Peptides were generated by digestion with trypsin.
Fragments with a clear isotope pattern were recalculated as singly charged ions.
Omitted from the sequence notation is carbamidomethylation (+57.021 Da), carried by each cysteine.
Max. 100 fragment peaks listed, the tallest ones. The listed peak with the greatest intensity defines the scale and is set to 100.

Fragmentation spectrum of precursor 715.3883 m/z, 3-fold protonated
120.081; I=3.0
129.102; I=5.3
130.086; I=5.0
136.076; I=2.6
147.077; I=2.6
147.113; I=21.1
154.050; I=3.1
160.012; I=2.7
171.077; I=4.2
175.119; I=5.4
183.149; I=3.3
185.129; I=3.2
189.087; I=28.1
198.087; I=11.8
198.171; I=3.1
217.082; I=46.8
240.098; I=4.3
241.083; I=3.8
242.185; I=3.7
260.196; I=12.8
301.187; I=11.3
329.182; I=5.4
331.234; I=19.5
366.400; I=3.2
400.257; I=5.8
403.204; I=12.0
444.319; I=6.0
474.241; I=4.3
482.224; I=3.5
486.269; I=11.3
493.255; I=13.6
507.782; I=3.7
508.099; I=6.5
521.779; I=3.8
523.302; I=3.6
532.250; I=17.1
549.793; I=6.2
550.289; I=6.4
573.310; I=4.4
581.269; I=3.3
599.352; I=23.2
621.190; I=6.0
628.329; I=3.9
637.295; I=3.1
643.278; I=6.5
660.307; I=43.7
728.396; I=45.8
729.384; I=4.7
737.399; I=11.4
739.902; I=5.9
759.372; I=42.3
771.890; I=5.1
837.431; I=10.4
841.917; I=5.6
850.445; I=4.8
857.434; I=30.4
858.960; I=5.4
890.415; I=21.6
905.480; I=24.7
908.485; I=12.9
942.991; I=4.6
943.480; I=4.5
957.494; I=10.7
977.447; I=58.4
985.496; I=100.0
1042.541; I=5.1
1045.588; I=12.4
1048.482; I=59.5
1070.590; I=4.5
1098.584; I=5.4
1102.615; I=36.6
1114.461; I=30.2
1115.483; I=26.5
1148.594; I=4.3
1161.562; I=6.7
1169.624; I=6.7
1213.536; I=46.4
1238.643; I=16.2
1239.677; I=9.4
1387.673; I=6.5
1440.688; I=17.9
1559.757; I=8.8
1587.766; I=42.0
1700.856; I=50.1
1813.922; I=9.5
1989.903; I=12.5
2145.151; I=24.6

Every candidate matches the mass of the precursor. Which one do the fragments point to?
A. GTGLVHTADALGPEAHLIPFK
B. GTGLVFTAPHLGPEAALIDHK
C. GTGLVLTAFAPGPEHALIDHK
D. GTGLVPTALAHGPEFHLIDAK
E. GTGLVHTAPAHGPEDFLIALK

GTGLVHTAPAHGPEDFLIALK (E).

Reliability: confident, 99%
Peak identities: 147.113 y1; 260.196 y2; 331.234 y3; 444.319 y4; 1045.588 y9; 523.302 y9²⁺; 1102.615 y10; 1239.677 y11; 739.902 y14²⁺; 858.960 y16²⁺; 908.485 y17²⁺; 329.182 b4; 737.399 b8; 905.480 b10; 1042.541 b11; 521.779 b11²⁺; 550.289 b12²⁺; 1440.688 b15; 1587.766 b16; 1700.856 b17; 1813.922 b18; 942.991 b19²⁺; 129.102 y1-H2O; 130.086 y1-NH3; 242.185 y2-H2O; 850.445 y16-NH3²⁺; 198.087 b3-H2O; 841.917 b17-H2O²⁺; 301.187 a4; 1559.757 a16; 120.081 immonium F